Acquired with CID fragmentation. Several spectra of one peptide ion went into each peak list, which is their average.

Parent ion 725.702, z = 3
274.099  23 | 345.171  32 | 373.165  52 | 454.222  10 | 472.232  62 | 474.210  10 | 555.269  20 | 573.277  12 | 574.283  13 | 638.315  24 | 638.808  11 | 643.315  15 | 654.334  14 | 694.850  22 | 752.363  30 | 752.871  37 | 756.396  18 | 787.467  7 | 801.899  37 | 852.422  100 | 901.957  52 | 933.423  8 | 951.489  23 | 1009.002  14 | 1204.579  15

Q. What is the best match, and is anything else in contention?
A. TGDVVTVDLAN(+0.98)SVFINHTSGK [near certain]

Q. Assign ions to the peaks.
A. y6 643.315, y7 756.396, y11 1204.579, y12^2 638.315, y13^2 694.850, y14^2 752.363, y15^2 801.899, y16^2 852.422, y17^2 901.957, y18^2 951.489, y19^2 1009.002, b3 274.099, b4 373.165, b5 472.232, b6 573.277, b5-H2O 454.222, b6-H2O 555.269, b7-H2O 654.334, a4 345.171, y12^2 M+1 638.808, y14^2 M+1 752.871

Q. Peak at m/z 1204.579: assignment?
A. It is y11 at m/z 1204.579: the last 11 residues (NSVFINHTSGK), charge 1+.

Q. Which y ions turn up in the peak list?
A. y6, y7, y11, y12, y13, y14, y15, y16, y17, y18 and y19.

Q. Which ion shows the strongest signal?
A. For m/z 852.422, the assignment is y16^2: the last 16 residues (TVDLANSVFINHTSGK), charge 2+.

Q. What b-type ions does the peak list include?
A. b3, b4, b5 and b6.